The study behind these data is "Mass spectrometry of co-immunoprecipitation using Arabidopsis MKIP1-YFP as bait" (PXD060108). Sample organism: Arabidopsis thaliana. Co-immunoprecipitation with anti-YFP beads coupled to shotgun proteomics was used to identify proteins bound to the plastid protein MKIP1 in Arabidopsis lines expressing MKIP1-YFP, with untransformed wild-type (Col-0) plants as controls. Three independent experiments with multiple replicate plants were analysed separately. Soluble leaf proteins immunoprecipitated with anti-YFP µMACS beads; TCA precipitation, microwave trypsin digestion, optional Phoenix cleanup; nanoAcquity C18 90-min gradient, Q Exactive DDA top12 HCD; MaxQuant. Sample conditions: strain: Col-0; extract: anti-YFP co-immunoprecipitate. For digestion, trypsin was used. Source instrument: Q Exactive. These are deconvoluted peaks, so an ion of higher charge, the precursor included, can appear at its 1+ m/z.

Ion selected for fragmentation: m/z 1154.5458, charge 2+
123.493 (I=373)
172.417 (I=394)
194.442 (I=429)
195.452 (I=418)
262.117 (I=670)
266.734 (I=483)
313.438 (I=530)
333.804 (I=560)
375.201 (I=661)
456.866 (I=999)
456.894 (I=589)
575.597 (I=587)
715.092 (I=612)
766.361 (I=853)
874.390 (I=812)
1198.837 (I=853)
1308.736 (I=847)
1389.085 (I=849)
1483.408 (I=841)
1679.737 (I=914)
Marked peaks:
* 262.12 = b2
* 375.20 = b3
* 766.36 = y6
* 874.39 = y15²⁺
Top candidate: FNIVSPGADMSIYFPYTEEK, 60%; alternatively something else, 40%
Observed mass: 2307.077 Da